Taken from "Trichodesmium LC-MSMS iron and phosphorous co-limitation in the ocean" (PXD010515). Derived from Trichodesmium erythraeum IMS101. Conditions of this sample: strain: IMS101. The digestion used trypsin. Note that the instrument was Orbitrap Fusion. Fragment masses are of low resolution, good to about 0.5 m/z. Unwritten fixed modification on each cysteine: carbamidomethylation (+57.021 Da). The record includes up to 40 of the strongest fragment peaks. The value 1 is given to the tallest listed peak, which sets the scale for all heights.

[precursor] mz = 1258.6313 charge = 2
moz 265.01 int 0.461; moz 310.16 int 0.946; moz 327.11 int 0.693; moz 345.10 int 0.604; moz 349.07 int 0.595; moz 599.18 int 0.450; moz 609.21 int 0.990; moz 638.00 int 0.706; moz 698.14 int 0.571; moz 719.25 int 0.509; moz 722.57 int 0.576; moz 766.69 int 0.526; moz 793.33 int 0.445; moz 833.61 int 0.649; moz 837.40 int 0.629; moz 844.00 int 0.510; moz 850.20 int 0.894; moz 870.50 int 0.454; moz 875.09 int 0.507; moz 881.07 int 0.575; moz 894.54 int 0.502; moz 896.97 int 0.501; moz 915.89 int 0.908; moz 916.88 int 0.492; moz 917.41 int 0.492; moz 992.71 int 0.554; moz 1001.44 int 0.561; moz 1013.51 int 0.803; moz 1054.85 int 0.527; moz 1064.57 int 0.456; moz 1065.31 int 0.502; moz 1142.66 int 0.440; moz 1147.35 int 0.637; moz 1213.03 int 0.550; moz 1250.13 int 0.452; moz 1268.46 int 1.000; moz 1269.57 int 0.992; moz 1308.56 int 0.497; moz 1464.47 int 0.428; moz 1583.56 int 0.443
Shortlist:
  LLAESQEYNSLPVATYQGIEYK - weak, 60%
Annotated peaks: y2 (310.16), y5 (609.21), b8-NH3 (917.41), y8 (1001.44), y11 (1268.46), y11+i (1269.57)